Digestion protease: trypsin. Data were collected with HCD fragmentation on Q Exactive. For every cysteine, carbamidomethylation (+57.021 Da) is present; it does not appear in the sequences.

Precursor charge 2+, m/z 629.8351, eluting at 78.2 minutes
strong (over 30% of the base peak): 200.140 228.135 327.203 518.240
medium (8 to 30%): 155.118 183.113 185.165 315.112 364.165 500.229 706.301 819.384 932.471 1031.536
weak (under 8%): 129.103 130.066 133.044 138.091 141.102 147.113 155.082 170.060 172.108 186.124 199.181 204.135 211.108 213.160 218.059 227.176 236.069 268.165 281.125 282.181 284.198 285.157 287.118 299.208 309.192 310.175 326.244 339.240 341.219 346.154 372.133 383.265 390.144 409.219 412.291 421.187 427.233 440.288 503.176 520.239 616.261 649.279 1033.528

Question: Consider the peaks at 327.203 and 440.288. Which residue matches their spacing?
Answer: The match is leucine or isoleucine (L/I): gap 113.085, residue mass 113.084.

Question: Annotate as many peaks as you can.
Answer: 518.240 (y5) | 200.140 (a2) | 228.135 (b2) | 327.203 (b3) | 706.301 (y7) | 819.384 (y8) | 932.471 (y9) | 315.112 (internal-PGC) | 364.165 (y3) | 185.165 (internal-IV-CO) | 1031.536 (y10) | 440.288 (b4) | 649.279 (y6) | 213.160 (internal-IV) | 421.187 (y4) | 372.133 (internal-PGCG) | 284.198 (internal-IIG) | 129.103 (y1-H2O) | 299.208 (a3) | 310.175 (b3-NH3) | 383.265 (internal-VIIG) | 204.135 (y2) | 309.192 (b3-H2O) | 133.044 (imm. C(cam)) | 199.181 (internal-II-CO) | 346.154 (y3-H2O) | 147.113 (y1) | 186.124 (y2-H2O) | 155.082 (internal-PG) | 326.244 (internal-IVI) | 218.059 (internal-GC) | 211.108 (b2-NH3) | 412.291 (a4) | 227.176 (internal-II)

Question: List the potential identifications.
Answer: NIVIIGMPGCGK (almost certain, 99%)

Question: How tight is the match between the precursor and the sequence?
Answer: Expected m/z 629.8360; deviation -1.4 ppm.